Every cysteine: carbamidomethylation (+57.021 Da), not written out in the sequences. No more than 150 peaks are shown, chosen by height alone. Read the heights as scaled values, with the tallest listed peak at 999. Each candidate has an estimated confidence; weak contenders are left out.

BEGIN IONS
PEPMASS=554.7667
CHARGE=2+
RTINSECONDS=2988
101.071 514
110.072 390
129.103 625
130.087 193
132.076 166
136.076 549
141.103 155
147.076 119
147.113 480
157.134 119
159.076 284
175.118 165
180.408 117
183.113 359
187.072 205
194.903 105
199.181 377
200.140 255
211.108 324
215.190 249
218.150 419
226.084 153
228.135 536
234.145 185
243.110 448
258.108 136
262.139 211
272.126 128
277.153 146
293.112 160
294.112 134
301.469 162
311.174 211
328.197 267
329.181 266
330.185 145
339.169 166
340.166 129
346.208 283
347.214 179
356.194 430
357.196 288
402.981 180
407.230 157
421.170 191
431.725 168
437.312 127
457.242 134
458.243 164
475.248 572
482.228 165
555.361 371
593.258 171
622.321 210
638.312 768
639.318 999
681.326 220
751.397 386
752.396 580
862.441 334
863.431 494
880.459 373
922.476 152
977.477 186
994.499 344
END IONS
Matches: {"DALQAQGYDK": 0.98}
Calculated mass: 1107.5197 Da; Precursor error: -0.7 ppm; Intensity explained: 21%; Backbone bonds with an ion: 5 of 9; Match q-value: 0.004; Neutral mass: 1107.519 Da
Assigned peaks:
ion	m/z
immonium Q	101.071
y1-H2O	129.103
y1-NH3	130.087
immonium Y	136.076
y1	147.113
a2	159.076
b2	187.072
y2	262.139
y4	482.228
y5-NH3	593.258
y6	681.326
y8	922.476
Likely co-fragmented peptide: INQLYEQAK, charge 2, m/z 553.80; its peaks: y2 218.150, b2 228.135, y3 346.208, b3 356.194, y5 638.312, y6 751.397

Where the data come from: Taxon: Sus scrofa domesticus. Proteins were cut into peptides with trypsin. Data were collected with HCD fragmentation on Q Exactive HF.